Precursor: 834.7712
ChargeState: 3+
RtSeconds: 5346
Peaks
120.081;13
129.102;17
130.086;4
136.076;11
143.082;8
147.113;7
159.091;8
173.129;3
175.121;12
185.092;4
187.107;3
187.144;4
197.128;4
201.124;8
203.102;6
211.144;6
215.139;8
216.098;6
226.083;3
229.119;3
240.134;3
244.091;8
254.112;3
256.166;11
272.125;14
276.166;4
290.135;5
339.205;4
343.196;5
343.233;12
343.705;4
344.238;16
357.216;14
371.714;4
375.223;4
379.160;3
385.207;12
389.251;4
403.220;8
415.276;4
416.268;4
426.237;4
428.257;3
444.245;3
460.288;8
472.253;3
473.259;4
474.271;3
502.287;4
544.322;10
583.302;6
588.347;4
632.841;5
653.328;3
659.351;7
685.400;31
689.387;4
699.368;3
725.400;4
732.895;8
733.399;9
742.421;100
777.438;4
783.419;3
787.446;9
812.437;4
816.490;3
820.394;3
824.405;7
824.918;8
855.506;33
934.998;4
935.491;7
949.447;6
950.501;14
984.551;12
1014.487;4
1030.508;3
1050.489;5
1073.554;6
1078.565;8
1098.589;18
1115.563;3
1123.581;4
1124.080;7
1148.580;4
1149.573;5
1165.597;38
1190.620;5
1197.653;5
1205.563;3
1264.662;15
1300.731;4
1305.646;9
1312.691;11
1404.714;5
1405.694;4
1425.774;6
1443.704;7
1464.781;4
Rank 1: AAITSW(+3.99)WEKIDVNEIGPQALTR
Estimated confidence: strong, 85%
Alternatives: AAITSWW(+3.99)EKIDVNEIGPQALTR - very weak, 5%
The fragments leave the site open.
Elemental formula: C112H176N30O35 | Monoisotopic mass: 2501.2914 Da | Share of listed intensity explained: 52% | Backbone bonds with an ion: 20 of 21 | Measured neutral mass: 2501.292 Da | Order not shown by the fragments: none
Fragment annotation, taking the likeliest candidate:
- b2, 143.082
- immonium W, 159.091
- y1, 175.121
- IT-CO internal, 187.144
- IT-H2O internal, 197.128
- ID-CO internal, 201.124
- IT internal, 215.139
- NE-CO internal, 216.098
- NE-H2O internal, 226.083
- ID internal, 229.119
- NE internal, 244.091
- b3, 256.166
- y2, 276.166
- b4-H2O, 339.205
- b4, 357.216
- y7 2+, 371.714
- TSW(+3.99) internal, 379.160
- y3, 389.251
- b5-H2O, 426.237
- y8 2+, 428.257
- b5, 444.245
- y4, 460.288
- y5, 588.347
- b11 2+, 653.328
- y6, 685.400
- y7-NH3, 725.400
- y7, 742.421
- y14 2+, 777.438
- b7, 820.394
- b14 2+, 824.405
- y8, 855.506
- y16 2+, 934.998
- b8, 949.447
- y9, 984.551
- y18 2+, 1073.554
- y10, 1098.589
- y19-NH3 2+, 1115.563
- y19 2+, 1124.080
- b10, 1190.620
- y11, 1197.653
- b11, 1305.646
- y12, 1312.691
- b12, 1404.714
- y13, 1425.774

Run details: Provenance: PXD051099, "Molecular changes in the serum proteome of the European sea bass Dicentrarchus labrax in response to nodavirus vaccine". The sample derives from Dicentrarchus labrax. Sample details: material: blood serum. The sample was digested using trypsin. Source instrument: Orbitrap Exploris 480.